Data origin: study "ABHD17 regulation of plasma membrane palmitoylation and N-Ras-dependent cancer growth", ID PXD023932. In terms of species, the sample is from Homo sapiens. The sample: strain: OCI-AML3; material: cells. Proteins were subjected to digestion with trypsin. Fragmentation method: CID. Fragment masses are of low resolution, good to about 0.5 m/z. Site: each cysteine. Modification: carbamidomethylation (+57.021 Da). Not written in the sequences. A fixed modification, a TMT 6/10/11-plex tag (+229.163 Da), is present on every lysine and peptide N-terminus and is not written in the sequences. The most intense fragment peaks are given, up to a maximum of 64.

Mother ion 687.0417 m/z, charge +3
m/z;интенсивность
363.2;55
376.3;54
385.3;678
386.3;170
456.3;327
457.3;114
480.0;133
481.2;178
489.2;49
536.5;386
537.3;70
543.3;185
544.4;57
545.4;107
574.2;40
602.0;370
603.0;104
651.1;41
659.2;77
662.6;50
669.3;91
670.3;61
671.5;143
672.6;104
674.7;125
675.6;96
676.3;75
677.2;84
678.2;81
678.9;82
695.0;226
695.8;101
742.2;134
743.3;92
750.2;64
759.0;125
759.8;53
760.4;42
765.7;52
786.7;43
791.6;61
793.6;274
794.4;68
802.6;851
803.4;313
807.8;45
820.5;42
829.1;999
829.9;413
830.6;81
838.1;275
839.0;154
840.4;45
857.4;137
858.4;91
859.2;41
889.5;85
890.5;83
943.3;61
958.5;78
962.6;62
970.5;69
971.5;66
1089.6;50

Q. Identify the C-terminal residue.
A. Arginine, written R.

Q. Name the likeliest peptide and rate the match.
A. AMAASDISLLDAQSAPLR
Confidence in the match: confident

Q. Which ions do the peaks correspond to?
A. 385.3 -> y3 +PLR; 456.3 -> y4 +A; 543.3 -> y5 +S; 671.5 -> y6 +Q; 857.4 -> y8 +DA; 970.5 -> y9 +L; 574.2 -> b4; 889.5 -> b7 +SDI; 1089.6 -> b9 +SL; 545.4 -> b9²⁺; 602.0 -> b10²⁺ +L; 695.0 -> b12²⁺ +DA; 759.0 -> b13²⁺ +Q; 802.6 -> b14²⁺ +S; 838.1 -> b15²⁺ +A; 840.4 -> y8-NH3; 958.5 -> b8-H2O; 536.5 -> b9-H2O²⁺; 793.6 -> b14-H2O²⁺; 829.1 -> b15-H2O²⁺; 386.3 -> y3+i; 457.3 -> y4+i; 544.4 -> y5+i; 858.4 -> y8+i